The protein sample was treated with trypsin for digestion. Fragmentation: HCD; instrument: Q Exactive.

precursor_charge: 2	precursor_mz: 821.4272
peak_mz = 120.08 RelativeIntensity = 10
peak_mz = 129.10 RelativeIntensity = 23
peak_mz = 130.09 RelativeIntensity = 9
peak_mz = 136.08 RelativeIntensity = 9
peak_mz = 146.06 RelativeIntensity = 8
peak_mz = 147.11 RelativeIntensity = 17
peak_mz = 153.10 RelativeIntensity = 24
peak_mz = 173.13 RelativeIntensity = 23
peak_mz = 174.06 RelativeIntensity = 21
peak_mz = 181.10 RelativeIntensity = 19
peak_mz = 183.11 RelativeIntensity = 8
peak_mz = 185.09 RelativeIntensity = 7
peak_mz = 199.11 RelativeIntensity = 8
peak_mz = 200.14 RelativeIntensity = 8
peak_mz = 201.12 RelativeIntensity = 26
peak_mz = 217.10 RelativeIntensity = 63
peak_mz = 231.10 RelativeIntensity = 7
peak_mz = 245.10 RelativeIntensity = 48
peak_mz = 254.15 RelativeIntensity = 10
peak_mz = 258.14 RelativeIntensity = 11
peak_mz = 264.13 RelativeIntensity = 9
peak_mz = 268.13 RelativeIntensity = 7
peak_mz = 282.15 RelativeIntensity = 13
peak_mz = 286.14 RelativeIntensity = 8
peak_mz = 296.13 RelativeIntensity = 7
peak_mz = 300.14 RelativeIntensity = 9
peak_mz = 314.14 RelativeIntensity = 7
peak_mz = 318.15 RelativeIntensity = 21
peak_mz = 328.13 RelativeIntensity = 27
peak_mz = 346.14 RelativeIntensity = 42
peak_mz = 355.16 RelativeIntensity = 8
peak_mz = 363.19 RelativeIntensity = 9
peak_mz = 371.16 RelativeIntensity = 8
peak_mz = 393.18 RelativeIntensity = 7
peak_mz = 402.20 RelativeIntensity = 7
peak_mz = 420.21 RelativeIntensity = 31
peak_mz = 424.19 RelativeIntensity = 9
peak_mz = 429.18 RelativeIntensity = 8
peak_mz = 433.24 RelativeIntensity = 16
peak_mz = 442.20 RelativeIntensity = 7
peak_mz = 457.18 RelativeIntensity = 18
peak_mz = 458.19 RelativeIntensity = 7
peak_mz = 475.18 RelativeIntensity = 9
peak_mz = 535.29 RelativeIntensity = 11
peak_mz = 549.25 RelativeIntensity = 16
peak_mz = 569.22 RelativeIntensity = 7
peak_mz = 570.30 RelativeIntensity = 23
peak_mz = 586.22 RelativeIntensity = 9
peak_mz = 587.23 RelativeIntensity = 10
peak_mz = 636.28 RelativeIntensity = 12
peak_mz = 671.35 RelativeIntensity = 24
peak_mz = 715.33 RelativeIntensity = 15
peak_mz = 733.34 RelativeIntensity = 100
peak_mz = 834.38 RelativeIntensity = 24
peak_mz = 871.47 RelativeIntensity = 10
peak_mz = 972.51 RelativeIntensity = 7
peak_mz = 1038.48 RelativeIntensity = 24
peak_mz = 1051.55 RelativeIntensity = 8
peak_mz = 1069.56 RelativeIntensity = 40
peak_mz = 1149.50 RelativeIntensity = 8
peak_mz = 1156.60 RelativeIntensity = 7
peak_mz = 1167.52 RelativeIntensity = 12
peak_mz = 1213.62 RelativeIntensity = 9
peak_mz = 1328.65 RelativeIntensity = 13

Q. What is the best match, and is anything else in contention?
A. LSLDGSPTSITHGTQK, firm, 99%

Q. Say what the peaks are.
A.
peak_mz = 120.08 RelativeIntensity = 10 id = n/a
peak_mz = 129.10 RelativeIntensity = 23 id = y(1)-H2O
peak_mz = 130.09 RelativeIntensity = 9 id = y(1)-NH3
peak_mz = 136.08 RelativeIntensity = 9 id = n/a
peak_mz = 146.06 RelativeIntensity = 8 id = n/a
peak_mz = 147.11 RelativeIntensity = 17 id = y(1)
peak_mz = 153.10 RelativeIntensity = 24 id = n/a
peak_mz = 173.13 RelativeIntensity = 23 id = a(2)
peak_mz = 174.06 RelativeIntensity = 21 id = n/a
peak_mz = 181.10 RelativeIntensity = 19 id = n/a
peak_mz = 183.11 RelativeIntensity = 8 id = b(2)-H2O
peak_mz = 185.09 RelativeIntensity = 7 id = n/a
peak_mz = 199.11 RelativeIntensity = 8 id = n/a
peak_mz = 200.14 RelativeIntensity = 8 id = n/a
peak_mz = 201.12 RelativeIntensity = 26 id = b(2)
peak_mz = 217.10 RelativeIntensity = 63 id = n/a
peak_mz = 231.10 RelativeIntensity = 7 id = n/a
peak_mz = 245.10 RelativeIntensity = 48 id = n/a
peak_mz = 254.15 RelativeIntensity = 10 id = n/a
peak_mz = 258.14 RelativeIntensity = 11 id = y(2)-NH3
peak_mz = 264.13 RelativeIntensity = 9 id = n/a
peak_mz = 268.13 RelativeIntensity = 7 id = n/a
peak_mz = 282.15 RelativeIntensity = 13 id = n/a
peak_mz = 286.14 RelativeIntensity = 8 id = internal LDG
peak_mz = 296.13 RelativeIntensity = 7 id = n/a
peak_mz = 300.14 RelativeIntensity = 9 id = n/a
peak_mz = 314.14 RelativeIntensity = 7 id = n/a
peak_mz = 318.15 RelativeIntensity = 21 id = n/a
peak_mz = 328.13 RelativeIntensity = 27 id = n/a
peak_mz = 346.14 RelativeIntensity = 42 id = n/a
peak_mz = 355.16 RelativeIntensity = 8 id = n/a
peak_mz = 363.19 RelativeIntensity = 9 id = n/a
peak_mz = 371.16 RelativeIntensity = 8 id = n/a
peak_mz = 393.18 RelativeIntensity = 7 id = n/a
peak_mz = 402.20 RelativeIntensity = 7 id = n/a
peak_mz = 420.21 RelativeIntensity = 31 id = n/a
peak_mz = 424.19 RelativeIntensity = 9 id = n/a
peak_mz = 429.18 RelativeIntensity = 8 id = n/a
peak_mz = 433.24 RelativeIntensity = 16 id = y(4)
peak_mz = 442.20 RelativeIntensity = 7 id = n/a
peak_mz = 457.18 RelativeIntensity = 18 id = n/a
peak_mz = 458.19 RelativeIntensity = 7 id = n/a
peak_mz = 475.18 RelativeIntensity = 9 id = n/a
peak_mz = 535.29 RelativeIntensity = 11 id = y(10)(2+)
peak_mz = 549.25 RelativeIntensity = 16 id = n/a
peak_mz = 569.22 RelativeIntensity = 7 id = n/a
peak_mz = 570.30 RelativeIntensity = 23 id = y(5)
peak_mz = 586.22 RelativeIntensity = 9 id = n/a
peak_mz = 587.23 RelativeIntensity = 10 id = n/a
peak_mz = 636.28 RelativeIntensity = 12 id = n/a
peak_mz = 671.35 RelativeIntensity = 24 id = y(6)
peak_mz = 715.33 RelativeIntensity = 15 id = n/a
peak_mz = 733.34 RelativeIntensity = 100 id = n/a
peak_mz = 834.38 RelativeIntensity = 24 id = n/a
peak_mz = 871.47 RelativeIntensity = 10 id = y(8)
peak_mz = 972.51 RelativeIntensity = 7 id = y(9)
peak_mz = 1038.48 RelativeIntensity = 24 id = n/a
peak_mz = 1051.55 RelativeIntensity = 8 id = y(10)-H2O
peak_mz = 1069.56 RelativeIntensity = 40 id = y(10)
peak_mz = 1149.50 RelativeIntensity = 8 id = n/a
peak_mz = 1156.60 RelativeIntensity = 7 id = y(11)
peak_mz = 1167.52 RelativeIntensity = 12 id = n/a
peak_mz = 1213.62 RelativeIntensity = 9 id = y(12)
peak_mz = 1328.65 RelativeIntensity = 13 id = y(13)

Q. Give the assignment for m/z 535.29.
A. The peak at m/z 535.29 is assigned to y(10)(2+), which represents the last 10 residues (PTSITHGTQK), charge 2+.

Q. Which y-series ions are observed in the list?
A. y1, y4, y5, y6, y8, y9, y10, y11, y12 and y13.

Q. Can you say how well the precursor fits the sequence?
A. Theoretical m/z 821.4258; mass error +1.8 ppm.

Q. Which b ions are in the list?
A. b2.